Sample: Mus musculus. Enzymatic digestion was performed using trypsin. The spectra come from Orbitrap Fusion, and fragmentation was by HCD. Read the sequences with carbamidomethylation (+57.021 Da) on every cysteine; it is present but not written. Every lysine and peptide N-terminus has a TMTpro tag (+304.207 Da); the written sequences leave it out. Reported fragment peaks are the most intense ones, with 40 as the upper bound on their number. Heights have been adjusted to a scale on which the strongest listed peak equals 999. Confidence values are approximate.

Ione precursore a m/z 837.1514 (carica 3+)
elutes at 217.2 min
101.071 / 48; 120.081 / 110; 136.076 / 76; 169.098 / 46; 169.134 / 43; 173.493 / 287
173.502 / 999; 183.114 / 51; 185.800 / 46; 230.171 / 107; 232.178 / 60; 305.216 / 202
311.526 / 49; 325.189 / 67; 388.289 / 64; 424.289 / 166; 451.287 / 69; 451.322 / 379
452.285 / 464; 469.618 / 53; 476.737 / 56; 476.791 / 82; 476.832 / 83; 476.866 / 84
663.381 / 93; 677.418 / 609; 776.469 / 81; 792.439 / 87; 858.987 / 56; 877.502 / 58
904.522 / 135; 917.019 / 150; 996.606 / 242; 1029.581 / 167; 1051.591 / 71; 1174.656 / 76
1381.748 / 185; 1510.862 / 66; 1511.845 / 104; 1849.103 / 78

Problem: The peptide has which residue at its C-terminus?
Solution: Lysine [K].

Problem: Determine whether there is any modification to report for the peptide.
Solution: Nope.

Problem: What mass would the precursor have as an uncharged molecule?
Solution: 2508.432 Da, which is the difference m/z − 1.00728 multiplied by 3.

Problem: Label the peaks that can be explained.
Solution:
451.322: y1
677.418: y3
792.439: y4
1029.581: y12^2
452.285: b1
663.381: b3
776.469: b4
904.522: b5
1051.591: b6
917.019: b10^2
858.987: y9-17^2
424.289: a1
325.189: internal-PNL
101.071: imm(Q)
120.081: imm(F)
136.076: imm(Y)
305.216: intact tag

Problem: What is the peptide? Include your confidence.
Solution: FPNLQFAYKDPEK (0.99)

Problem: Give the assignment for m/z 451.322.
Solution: Assignment for m/z 451.322: y1, i.e. the last residue (K), charge 1+.

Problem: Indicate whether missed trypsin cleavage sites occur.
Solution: Number missed: 1, directly after K9.

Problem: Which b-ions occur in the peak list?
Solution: b1, b3, b4, b5, b6 and b10.

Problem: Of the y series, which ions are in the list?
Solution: y1, y3, y4 and y12.